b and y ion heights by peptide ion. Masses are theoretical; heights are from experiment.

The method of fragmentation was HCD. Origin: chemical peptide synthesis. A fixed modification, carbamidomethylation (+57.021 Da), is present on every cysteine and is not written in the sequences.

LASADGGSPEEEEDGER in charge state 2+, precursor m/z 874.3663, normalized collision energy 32
175.119 90 y1
185.128 220 b2
272.160 130 b3
361.183 330 y3
458.225 40 b5
476.210 60 y4
545.220 140 y9++
572.267 20 b7
605.253 90 y5
659.299 20 b8
734.295 140 y6
863.338 120 y7
992.380 40 y8
1089.433 999 y9
1176.465 170 y10
1233.487 140 y11
1272.523 40 b13
1290.508 390 y12
1387.550 30 b14
1405.535 280 y13
1476.572 70 y14
1563.604 80 y15
1634.641 20 y16

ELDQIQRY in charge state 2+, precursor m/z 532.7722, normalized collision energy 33
182.081 140 y1
243.134 290 b2
338.182 160 y2
358.161 80 b3
466.241 320 y3
486.219 50 b4
579.325 270 y4
707.383 300 y5
822.410 999 y6
883.463 10 b7

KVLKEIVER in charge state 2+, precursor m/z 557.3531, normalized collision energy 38
175.119 450 y1
228.171 70 b2
304.162 40 y2
341.255 60 b3
387.229 100 y6++
403.230 90 y3
443.771 40 y7++
516.314 220 y4
645.357 569 y5
773.452 529 y6
886.536 999 y7
985.604 290 y8

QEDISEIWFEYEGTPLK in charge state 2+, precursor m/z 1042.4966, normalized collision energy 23
147.113 71 y1
258.108 190 b2
357.250 500 y3
373.135 190 b3
458.297 143 y4
486.219 333 b4
515.319 190 y5
573.251 119 b5
644.361 143 y6
702.294 262 b6
807.425 238 y7
815.378 476 b7
936.467 309 y8
1001.457 166 b8
1083.536 619 y9
1148.526 71 b9
1269.615 999 y10
1277.568 48 b10
1382.699 262 y11
1511.742 95 y12
1598.774 214 y13
1826.885 48 y15

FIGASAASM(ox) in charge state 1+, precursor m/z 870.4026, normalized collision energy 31
166.053 350 y1
253.085 999 y2
261.160 180 b2
318.181 380 b3
324.122 320 y3
389.218 140 b4
395.159 180 y4
476.250 130 b5
482.192 140 y5
547.287 180 b6
610.250 110 y7
618.325 100 b7

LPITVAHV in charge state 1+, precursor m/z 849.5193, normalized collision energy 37
211.144 729 b2
255.145 999 y2
324.228 120 b3
326.182 410 y3
425.276 360 b4
524.344 70 b5
526.298 120 y5
595.381 90 b6
732.440 40 b7
736.435 40 y7

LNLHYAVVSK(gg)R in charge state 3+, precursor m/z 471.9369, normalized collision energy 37
175.119 500 y1
228.134 100 b2
341.218 70 b3
417.257 120 y2
478.277 130 b4
504.289 999 y3
537.296 70 y8++
603.357 589 y4
641.341 120 b5
702.426 190 y5
712.378 290 b6
773.463 280 y6
811.446 110 b7
936.526 260 y7

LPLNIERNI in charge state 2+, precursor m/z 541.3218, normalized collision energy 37
132.102 20 y1
211.144 320 b2
246.145 10 y2
324.228 20 b3
402.246 100 y3
438.271 50 b4
484.780 140 y8++
531.289 220 y4
644.373 220 y5
758.416 999 y6
871.500 659 y7
968.552 240 y8

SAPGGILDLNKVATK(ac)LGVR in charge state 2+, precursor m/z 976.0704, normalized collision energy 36
159.076 20 b2
175.119 200 y1
274.187 20 y2
331.209 180 y3
370.172 90 b5
444.293 160 y4
483.256 80 b6
564.348 50 y10++
614.398 160 y5
620.890 50 y11++
678.404 50 y12++
711.367 20 b8
715.446 300 y6
734.946 120 y13++
786.483 999 y7
819.999 70 y15++
848.509 80 y16++
885.552 959 y8
889.015 60 b18++
897.036 969 y17++
932.554 50 y18++
1013.647 589 y9
1127.690 949 y10
1240.774 819 y11
1355.801 879 y12
1468.885 699 y13
1581.969 70 y14
1638.990 50 y15
1696.012 170 y16
1793.064 50 y17

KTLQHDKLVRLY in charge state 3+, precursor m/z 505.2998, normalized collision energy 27
182.081 70 y1
304.679 10 b5++
362.193 30 b6++
396.261 80 y6++
426.240 60 b7++
451.266 60 y3
453.774 50 y7++
471.293 10 b4
482.782 50 b8++
522.303 80 y8++
550.335 120 y4
586.333 60 y9++
608.352 30 b5
642.875 300 y10++
663.419 190 y5
693.399 999 y11++
723.378 60 b6
791.514 110 y6
906.541 60 y7
1043.600 40 y8
1171.658 10 y9